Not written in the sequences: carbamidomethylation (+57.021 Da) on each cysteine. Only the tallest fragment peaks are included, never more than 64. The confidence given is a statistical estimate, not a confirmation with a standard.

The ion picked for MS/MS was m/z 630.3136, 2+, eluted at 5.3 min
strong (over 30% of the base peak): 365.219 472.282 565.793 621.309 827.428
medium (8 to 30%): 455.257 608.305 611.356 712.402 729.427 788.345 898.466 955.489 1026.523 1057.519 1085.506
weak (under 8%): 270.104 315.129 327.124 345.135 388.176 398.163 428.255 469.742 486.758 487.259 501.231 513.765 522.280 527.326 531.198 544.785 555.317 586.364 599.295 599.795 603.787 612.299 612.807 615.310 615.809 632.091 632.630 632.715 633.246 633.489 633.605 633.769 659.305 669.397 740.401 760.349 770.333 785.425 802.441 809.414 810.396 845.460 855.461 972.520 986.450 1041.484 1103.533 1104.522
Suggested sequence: ESAGADTRPTVR
Reliability: 0.99
Calculated monoisotopic mass: 1258.6266 Da
Intensity explained: 78%
Backbone bonds with an ion: 8 of 11
Neutral mass: 1258.613 Da
Annotated peaks: [(621.309, "p-H2O++"), (365.219, "y6++"), (472.282, "y4"), (565.793, "y11++"), (827.428, "y7-NH3"), (955.489, "y9-NH3"), (712.402, "y6-NH3"), (1085.506, "b11"), (788.345, "b8"), (611.356, "y5-NH3"), (898.466, "y8-NH3"), (729.427, "y6"), (1026.523, "y10-NH3"), (1057.519, "a11"), (455.257, "y4-NH3"), (770.333, "b8-H2O"), (398.163, "b5-H2O"), (327.124, "b4-H2O"), (522.280, "y10++"), (513.765, "y10-NH3++"), (531.198, "b6"), (270.104, "b3-H2O"), (345.135, "b4"), (486.758, "y9++"), (760.349, "a8"), (972.520, "y9"), (986.450, "b10"), (315.129, "int. AGAD")]

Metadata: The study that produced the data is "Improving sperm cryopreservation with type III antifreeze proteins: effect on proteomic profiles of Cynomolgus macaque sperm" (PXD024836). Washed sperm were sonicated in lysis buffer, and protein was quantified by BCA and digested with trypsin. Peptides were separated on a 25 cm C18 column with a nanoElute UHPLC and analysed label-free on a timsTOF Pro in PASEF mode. Conditions of this sample: organism: Macaca fascicularis; material: sperm. The protein sample was treated with trypsin for digestion. Note that the instrument was timsTOF Pro.